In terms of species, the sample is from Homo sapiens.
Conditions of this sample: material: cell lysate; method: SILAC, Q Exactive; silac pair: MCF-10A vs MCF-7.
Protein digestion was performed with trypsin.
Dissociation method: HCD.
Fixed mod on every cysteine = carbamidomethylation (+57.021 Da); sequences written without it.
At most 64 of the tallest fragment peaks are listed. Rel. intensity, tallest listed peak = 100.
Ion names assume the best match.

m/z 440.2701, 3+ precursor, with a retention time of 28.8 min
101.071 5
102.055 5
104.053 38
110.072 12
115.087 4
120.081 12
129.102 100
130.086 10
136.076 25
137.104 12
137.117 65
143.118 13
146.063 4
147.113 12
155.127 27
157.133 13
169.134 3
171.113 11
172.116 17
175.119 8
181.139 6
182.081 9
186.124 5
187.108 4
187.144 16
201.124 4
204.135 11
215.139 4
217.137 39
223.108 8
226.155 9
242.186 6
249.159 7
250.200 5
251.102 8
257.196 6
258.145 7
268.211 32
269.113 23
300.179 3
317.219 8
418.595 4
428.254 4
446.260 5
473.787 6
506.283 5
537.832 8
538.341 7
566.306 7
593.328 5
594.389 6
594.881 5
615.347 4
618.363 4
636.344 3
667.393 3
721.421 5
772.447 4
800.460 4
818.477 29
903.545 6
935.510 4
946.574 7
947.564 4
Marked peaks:
147.113	y1 +K
204.135	y2 +G
317.219	y3 +L
446.260	y4 +E
593.328	y5 +F
721.421	y6 +K
818.477	y7 +P
946.574	y8 +K
473.787	y8++
537.832	y9++ +K
594.389	y10++ +L
129.102	y1-H2O
130.086	y1-NH3
186.124	y2-H2O
187.108	y2-NH3
428.254	y4-H2O
800.460	y7-H2O
217.137	a2
615.347	internal PKFEL
102.055	imm(E)
104.053	imm(M)
120.081	imm(F)
Best candidate: MLKKPKFELGK (near certain, 99%)
Molecular formula: C62H107N15O14S
Calculated monoisotopic mass: 1317.7843 Da
Matched intensity: 43%
Bonds covered: 10 of 10
Protein match: Small ribosomal subunit protein eS1 (RPS3A, P61247)
Species: Homo sapiens
Measured neutral mass: 1317.788 Da
Residues the ladder does not order: none